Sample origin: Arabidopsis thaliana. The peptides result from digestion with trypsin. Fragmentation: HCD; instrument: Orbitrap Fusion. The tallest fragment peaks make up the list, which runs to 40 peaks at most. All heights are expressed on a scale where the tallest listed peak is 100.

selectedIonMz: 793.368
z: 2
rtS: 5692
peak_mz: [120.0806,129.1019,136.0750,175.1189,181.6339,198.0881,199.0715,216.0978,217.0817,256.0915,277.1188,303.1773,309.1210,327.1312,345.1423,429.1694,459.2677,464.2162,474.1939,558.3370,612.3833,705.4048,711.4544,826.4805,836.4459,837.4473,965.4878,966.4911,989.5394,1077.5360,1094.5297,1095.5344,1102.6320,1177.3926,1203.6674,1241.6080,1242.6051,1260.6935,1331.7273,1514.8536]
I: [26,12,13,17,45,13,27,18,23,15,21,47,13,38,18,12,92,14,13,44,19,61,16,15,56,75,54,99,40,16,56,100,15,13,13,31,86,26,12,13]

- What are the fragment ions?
  120.08 F immonium; 175.12 y1; 198.09 b3-H2O; 199.07 int(SE-H2O); 216.10 b3; 217.08 int(SE); 277.12 int(EF); 303.18 y3; 327.13 b4-H2O; 345.14 b4; 459.27 y5; 474.19 b5-H2O; 558.34 y6; 705.40 y7; 836.45 y8; 965.49 y9; 1094.53 y10; 1241.61 y11

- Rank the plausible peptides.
  #1 AGSEFEEMFVGVGAR (secure)

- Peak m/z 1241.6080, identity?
  You are looking at y11 at m/z 1241.6080, which corresponds to the last 11 residues (FEEMFVGVGAR), charge 1+.

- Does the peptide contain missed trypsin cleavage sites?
  None present.

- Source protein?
  ATP-dependent zinc metalloprotease FTSH 11, chloroplastic/mitochondrial (FTSH11, Q9FGM0), residues 427 to 441; the same sequence is also encoded elsewhere (other genes: 2).